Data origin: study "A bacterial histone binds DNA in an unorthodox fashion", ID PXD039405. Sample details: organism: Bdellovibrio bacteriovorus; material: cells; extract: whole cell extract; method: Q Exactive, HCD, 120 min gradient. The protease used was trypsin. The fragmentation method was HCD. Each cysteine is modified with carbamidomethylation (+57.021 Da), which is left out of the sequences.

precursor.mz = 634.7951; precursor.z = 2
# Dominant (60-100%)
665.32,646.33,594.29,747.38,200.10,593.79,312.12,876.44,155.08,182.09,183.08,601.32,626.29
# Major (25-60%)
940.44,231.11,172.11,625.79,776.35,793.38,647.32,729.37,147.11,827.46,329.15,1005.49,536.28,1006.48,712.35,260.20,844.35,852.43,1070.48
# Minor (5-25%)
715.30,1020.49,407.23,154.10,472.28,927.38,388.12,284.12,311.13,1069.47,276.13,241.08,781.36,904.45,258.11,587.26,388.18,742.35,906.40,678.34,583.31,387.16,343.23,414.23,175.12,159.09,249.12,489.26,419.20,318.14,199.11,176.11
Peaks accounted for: 147.11 y1 | 260.20 y2 | 407.23 y3 | 536.28 y4 | 665.32 y5 | 793.38 y6 | 940.44 y7 | 1069.47 y8 | 200.10 b2 | 329.15 b3 | 343.23 y3-CH4SO | 472.28 y4-CH4SO | 601.32 y5-CH4SO | 729.37 y6-CH4SO | 776.35 y6-NH3 | 388.18 y6-H2O++ | 182.09 b2-H2O | 183.08 b2-NH3 | 311.13 b3-H2O | 312.12 b3-NH3 | 715.30 b6-H2O | 844.35 b7-H2O | 172.11 a2 | 625.79 parent-H2O++ | 626.29 parent-NH3++ | 258.11 QE internal | 276.13 FQ internal
Peptide call: QAEFQEEM[Oxidation]LK [99%]
Modifications: oxidation on M8
Molecular formula: C54H85N13O20S
Theoretical neutral mass: 1267.5755 Da
Explained intensity: 52%
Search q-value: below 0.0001
Observed mass: 1267.576 Da
Residues the ladder does not order: Q1-A2